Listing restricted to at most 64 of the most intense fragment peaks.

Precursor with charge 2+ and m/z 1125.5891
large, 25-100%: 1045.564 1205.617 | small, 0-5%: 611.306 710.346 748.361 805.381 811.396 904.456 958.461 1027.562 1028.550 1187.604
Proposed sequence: KVNANFTAAKQLLQNQSC[+57.0215]SK - 35%
Peak identities:
| m/z | ion |
|---|---|
| 1205.617 | y10 |
| 1045.564 | b10 |
| 1187.604 | y10-H2O |
| 1027.562 | b10-H2O |
| 1028.550 | b10-NH3 |

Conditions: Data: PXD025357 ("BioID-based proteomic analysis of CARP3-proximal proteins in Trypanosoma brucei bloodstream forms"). Biological source: Trypanosoma brucei. Proteolytic enzyme: trypsin. Spectrometer: Q Exactive. Multiply charged fragments may be listed at their singly charged m/z, since the data were charge-deconvoluted.